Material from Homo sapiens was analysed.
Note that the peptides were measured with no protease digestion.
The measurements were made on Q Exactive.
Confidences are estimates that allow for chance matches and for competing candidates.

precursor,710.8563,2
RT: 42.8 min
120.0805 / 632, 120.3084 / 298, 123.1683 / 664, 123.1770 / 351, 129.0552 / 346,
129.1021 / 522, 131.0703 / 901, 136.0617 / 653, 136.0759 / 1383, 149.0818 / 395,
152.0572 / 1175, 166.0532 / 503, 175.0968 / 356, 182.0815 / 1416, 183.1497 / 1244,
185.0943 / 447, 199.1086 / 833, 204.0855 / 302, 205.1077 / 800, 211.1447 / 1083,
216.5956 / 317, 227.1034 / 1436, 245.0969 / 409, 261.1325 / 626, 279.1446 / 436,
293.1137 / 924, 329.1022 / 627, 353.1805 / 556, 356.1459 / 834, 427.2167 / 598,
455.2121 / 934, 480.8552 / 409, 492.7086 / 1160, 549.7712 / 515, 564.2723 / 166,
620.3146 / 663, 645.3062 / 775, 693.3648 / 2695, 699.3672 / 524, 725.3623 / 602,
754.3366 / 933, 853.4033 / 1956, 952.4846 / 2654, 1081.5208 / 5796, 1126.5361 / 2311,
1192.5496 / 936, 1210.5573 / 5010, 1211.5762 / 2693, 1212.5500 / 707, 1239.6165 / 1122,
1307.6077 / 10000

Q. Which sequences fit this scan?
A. LPEEVVRETGEY
Certainty: very strong
Competing matches: nothing close

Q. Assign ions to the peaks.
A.
y1 182.0815
y6 754.3366
y7 853.4033
y8 952.4846
y9 1081.5208
y10 1210.5573
y11 1307.6077
b2 211.1447
b11 1239.6165
b11^2+ 620.3146
y2-18 293.1137
y10-18 1192.5496
y11-18^2+ 645.3062
a2 183.1497
int(PE-28) 199.1086
int(PE) 227.1034
int(PEE) 356.1459
int(PEEV) 455.2121
imm Y 136.0759

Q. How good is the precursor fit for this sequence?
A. Error in ppm: +6.9 (calculated m/z 710.8514).

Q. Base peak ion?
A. Peak m/z 1307.6077 -> y11: the last 11 residues (PEEVVRETGEY), charge 1+.

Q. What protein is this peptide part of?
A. E3 ubiquitin-protein ligase BRE1B (RNF40, O75150), residues 377 to 388.